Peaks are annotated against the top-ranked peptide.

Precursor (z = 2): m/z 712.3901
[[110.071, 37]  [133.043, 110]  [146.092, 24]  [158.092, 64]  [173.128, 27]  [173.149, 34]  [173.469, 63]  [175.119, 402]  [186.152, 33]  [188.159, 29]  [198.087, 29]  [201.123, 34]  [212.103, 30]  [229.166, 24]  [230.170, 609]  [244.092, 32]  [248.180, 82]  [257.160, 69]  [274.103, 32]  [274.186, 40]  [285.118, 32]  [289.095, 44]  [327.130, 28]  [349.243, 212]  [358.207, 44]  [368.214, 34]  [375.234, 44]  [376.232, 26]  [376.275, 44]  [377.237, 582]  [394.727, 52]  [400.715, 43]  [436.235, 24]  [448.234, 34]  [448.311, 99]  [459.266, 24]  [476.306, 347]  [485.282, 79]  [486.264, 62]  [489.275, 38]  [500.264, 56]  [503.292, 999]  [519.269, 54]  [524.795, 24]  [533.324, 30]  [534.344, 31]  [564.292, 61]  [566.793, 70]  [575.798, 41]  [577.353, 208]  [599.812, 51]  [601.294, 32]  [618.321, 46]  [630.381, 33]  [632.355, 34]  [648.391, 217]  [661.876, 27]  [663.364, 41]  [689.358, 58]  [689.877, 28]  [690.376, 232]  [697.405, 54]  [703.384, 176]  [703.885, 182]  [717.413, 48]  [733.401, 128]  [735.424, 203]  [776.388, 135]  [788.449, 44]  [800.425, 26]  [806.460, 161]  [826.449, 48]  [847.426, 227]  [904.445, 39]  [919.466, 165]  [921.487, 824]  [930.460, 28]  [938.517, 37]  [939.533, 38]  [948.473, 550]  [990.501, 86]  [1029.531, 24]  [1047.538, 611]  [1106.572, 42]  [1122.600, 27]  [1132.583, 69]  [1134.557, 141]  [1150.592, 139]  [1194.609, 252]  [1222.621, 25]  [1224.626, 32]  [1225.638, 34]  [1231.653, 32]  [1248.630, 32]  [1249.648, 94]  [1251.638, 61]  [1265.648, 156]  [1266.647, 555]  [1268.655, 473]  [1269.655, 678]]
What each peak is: [(175.119, "y1 +R"), (274.186, "y2 +V"), (375.234, "y3 +T"), (503.292, "y4 +Q"), (618.321, "y5 +D"), (689.358, "y6 +A"), (776.388, "y7 +S"), (847.426, "y8 +A"), (948.473, "y9 +T"), (1047.538, "y10 +V"), (377.237, "b1 +(+229.16)-F"), (476.306, "b2 +V"), (577.353, "b3 +T"), (648.391, "b4 +A"), (735.424, "b5 +S"), (806.460, "b6 +A"), (921.487, "b7 +D"), (1150.592, "b9 +QT"), (158.092, "y1-NH3"), (257.160, "y2-NH3"), (358.207, "y3-NH3"), (485.282, "y4-H2O"), (486.264, "y4-NH3"), (601.294, "y5-NH3"), (930.460, "y9-H2O"), (1029.531, "y10-H2O"), (630.381, "b4-H2O"), (717.413, "b5-H2O"), (788.449, "b6-H2O"), (1132.583, "b9-H2O"), (1231.653, "b10-H2O"), (349.243, "a1"), (448.311, "a2"), (1122.600, "a9"), (703.384, "precursor-H2O^2+"), (173.128, "VT-CO internal"), (201.123, "VT internal"), (244.092, "DQ internal"), (274.103, "SAD internal"), (230.170, "tag ion"), (703.885, "precursor-H2O^2+ M+1")]
Leading candidate: (+229.16)-FVTASADQTVR (0.99)
Modified residues: a TMT 6/10/11-plex tag on the N-terminus
Chemical formula: C59[13C]4H103N16[15N]O20
Theoretical neutral mass: 1422.7670 Da
Precursor error: -0.9 ppm
Intensity explained: 62%
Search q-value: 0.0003
From protein: Putative actin cortical patch component protein (CTHT_0046070, G0S9J1)
Residues: 248-258
Precursor neutral mass: 1422.766 Da
Residues the ladder does not order: none

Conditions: The specimen is from Thermochaetoides thermophila. Sample conditions: strain: CGMCC 3.17990; material: mycelium; medium: CCM medium; time: 3 days growth; temperature: 30, 50 and 55 °C mixed in one TMT set; fraction: 8. The protease used was trypsin. The instrument in this experiment was Q Exactive Plus; ions were fragmented by HCD.